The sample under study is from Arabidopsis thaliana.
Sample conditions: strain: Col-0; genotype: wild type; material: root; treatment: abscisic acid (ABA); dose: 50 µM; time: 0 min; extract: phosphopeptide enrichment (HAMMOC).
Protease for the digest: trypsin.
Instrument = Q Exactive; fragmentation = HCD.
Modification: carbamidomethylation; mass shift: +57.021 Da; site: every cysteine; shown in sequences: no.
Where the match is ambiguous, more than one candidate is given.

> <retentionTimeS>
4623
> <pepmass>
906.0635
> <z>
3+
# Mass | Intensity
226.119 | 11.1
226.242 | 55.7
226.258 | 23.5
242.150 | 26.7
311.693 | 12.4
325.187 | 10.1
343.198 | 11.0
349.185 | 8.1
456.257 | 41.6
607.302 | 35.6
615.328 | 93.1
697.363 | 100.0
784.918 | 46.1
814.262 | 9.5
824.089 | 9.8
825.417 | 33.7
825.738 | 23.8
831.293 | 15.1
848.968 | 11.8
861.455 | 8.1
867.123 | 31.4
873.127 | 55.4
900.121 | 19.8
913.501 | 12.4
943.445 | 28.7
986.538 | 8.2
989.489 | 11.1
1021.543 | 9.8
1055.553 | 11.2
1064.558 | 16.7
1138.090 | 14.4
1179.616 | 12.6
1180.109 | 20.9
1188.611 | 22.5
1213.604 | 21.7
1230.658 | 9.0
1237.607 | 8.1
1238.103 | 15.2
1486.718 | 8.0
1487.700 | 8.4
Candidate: DNWEDGNPGSWGTSPQYQPGSPPSR (60%); or another sequence or form (40%)
Fragment assignments:
  697.363 y7
  456.257 y4
  607.302 y11²⁺
  825.417 y8
  943.445 y18²⁺
  1213.604 y11
  831.293 b7
  814.262 b7-NH3
  349.185 y7²⁺